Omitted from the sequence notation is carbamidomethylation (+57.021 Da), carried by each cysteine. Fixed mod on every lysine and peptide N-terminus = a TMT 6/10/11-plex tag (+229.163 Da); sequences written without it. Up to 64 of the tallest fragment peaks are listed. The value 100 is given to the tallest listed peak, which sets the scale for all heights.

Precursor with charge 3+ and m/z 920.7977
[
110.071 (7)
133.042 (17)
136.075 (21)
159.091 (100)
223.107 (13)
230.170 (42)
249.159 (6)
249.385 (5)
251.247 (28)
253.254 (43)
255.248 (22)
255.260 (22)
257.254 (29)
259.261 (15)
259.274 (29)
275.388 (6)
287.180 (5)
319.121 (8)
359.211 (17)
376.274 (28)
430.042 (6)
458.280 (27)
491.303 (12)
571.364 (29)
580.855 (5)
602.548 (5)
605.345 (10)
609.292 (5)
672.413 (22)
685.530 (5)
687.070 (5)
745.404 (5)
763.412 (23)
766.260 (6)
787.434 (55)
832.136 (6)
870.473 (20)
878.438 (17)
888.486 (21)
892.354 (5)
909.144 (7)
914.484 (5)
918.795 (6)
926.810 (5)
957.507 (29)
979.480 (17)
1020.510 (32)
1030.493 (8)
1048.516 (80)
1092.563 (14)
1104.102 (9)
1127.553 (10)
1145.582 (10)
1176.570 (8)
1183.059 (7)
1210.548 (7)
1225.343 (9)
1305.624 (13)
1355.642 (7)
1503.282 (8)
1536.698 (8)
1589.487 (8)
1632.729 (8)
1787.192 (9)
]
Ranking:
  EVLTDTCWALSYLTDGTNDK (confidence 0.99)
Modified residues: only the fixed ones
Calculated mass: 2759.3730 Da
Precursor mass error: -0.6 ppm
Bonds covered: 15 of 19
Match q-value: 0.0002
Protein: Importin subunit alpha (MGAL_10B076265, A0A8B6CGX8)
Observed mass: 2759.371 Da
Order taken from the database: W8-A9, L10-Y12, G16-T17
Identified fragments: 133.042 (imm. C(cam)), 136.075 (imm. Y), 159.091 (imm. W), 230.170 (cleaved tag), 359.211 (b1), 376.274 (y1), 458.280 (b2), 491.303 (y2), 571.364 (b3), 605.345 (y3), 672.413 (b4), 745.404 (y5-H2O), 763.412 (y5), 787.434 (b5), 870.473 (b6-H2O), 878.438 (y6), 888.486 (b6), 979.480 (y7), 1030.493 (b7-H2O), 1048.516 (b7), 1092.563 (y8), 1305.624 (b9)

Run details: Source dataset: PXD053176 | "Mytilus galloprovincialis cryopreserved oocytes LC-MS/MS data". Organism of origin: Mytilus galloprovincialis. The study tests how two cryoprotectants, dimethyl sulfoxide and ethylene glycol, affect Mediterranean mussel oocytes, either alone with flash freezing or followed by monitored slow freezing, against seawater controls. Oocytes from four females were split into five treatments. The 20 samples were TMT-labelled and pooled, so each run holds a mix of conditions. Sample details: material: oocytes; multiplexed conditions: seawater control, DMSO 1.5 M, ethylene glycol 1.5 M, each cryoprotectant with flash freezing or monitored slow freezing; fraction: 5. Proteins were subjected to digestion with trypsin. Instrument | LTQ Orbitrap Elite.